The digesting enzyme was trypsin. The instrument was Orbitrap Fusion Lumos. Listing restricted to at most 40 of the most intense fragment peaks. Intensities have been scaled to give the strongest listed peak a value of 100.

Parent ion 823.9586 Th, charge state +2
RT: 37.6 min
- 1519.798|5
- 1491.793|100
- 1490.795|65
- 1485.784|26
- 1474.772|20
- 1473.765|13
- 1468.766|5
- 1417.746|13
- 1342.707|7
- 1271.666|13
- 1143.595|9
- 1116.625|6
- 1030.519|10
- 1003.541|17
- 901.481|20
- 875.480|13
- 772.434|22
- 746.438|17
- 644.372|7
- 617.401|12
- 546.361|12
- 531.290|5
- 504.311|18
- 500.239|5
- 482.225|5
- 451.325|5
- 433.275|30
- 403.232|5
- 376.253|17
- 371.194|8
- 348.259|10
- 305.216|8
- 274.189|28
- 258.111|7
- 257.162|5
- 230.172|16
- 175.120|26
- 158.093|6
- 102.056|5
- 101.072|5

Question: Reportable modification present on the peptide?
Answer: Yes. Modification(s): a TMTpro tag on the N-terminus.

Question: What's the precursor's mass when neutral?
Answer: The m/z less the proton mass (1.00728), all multiplied by 2, is 1645.903 Da.

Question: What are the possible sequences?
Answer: [+304.2071]-AQLEEQLQEVR
Confidence: near certain, 99%
Close rivals: none in contention

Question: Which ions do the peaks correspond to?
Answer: 101.072 [immonium Q], 102.056 [immonium E], 158.093 [y1-17], 175.120 [y1], 257.162 [y2-17], 258.111 [internal EQ], 274.189 [y2], 305.216 [cleaved tag], 348.259 [a1], 371.194 [internal QLE], 376.253 [b1], 403.232 [y3], 500.239 [internal QLEE], 504.311 [b2], 531.290 [y4], 617.401 [b3], 644.372 [y5], 746.438 [b4], 772.434 [y6], 875.480 [b5], 901.481 [y7], 1003.541 [b6], 1030.519 [y8], 1116.625 [b7], 1143.595 [y9], 1271.666 [y10]

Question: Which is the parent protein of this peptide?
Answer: Epidermal growth factor receptor substrate 15 (Eps15, P42567), residues 406 to 416.

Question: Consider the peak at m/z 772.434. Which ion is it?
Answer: m/z: 772.434 | Ion: y6 | Description: the last 6 residues (QLQEVR), charge 1+

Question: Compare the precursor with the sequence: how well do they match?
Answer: The deviation from the calculated m/z of 823.9553 is +4.0 ppm.

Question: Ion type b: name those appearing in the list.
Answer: b1, b2, b3, b4, b5, b6 and b7.